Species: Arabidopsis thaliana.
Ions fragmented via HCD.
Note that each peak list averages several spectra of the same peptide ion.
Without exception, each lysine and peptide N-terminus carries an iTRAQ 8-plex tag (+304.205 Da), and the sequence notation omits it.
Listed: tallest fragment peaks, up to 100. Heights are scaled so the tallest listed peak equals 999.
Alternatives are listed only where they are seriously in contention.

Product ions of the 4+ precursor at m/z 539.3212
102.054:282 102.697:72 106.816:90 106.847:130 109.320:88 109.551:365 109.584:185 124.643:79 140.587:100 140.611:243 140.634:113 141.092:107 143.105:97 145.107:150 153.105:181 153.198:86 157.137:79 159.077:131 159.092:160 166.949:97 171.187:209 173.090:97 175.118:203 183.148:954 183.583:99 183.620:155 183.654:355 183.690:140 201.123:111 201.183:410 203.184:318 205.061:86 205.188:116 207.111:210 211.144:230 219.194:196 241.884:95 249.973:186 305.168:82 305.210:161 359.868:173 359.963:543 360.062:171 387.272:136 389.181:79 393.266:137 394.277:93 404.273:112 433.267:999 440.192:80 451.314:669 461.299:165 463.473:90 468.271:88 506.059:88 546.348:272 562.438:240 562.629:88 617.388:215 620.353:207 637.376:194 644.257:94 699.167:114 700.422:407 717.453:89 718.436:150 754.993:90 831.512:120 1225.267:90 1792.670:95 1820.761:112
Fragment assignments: y1 +K at 451.314, y3 +GE at 637.376, b1 +Q at 433.267, b2 +L at 546.348, b3 +A at 617.388, b4 +T at 718.436, b5 +L at 831.512, y3-NH3 at 620.353, b4-H2O at 700.422, Imm-E at 102.054, whole tag at 305.210
Leading candidate: QLATLPILSFEGEK, confident
PTMs: only the fixed ones
Calculated monoisotopic mass: 2153.2557 Da
Share of listed intensity explained: 27%
Cleavages seen: 7 of 13
Protein: Large ribosomal subunit protein uL4c (RPL4, O50061)
Location: 50-63
Protein's organism: Arabidopsis thaliana
Order not fixed by the main ion series: P6-E11, G12-E13